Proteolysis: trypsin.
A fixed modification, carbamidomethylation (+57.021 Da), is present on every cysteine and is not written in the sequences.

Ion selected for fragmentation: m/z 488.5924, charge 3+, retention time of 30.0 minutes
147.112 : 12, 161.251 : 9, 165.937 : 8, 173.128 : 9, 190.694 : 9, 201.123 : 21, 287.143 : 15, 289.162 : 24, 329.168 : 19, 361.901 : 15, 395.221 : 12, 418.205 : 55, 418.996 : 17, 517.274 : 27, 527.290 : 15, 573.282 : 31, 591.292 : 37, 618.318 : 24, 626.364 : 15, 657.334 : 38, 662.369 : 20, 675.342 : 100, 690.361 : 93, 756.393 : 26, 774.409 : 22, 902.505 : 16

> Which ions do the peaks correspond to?
int VT-CO (173.128), int VT (201.123), b5-H2O++ (287.143), y3 (289.162), y7-H2O++ (329.168), b7++ (395.221), y4 (418.205), y5 (517.274), b5-H2O (573.282), b5 (591.292), y6 (618.318), b6-CH4SO (626.364), y7-H2O (657.334), a6 (662.369), y7 (675.342), b6 (690.361), y8-H2O (756.393), y8 (774.409)

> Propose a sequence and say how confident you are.
RM[Oxidation]SVTVVGTVEGGR
Estimated confidence: confident, 99%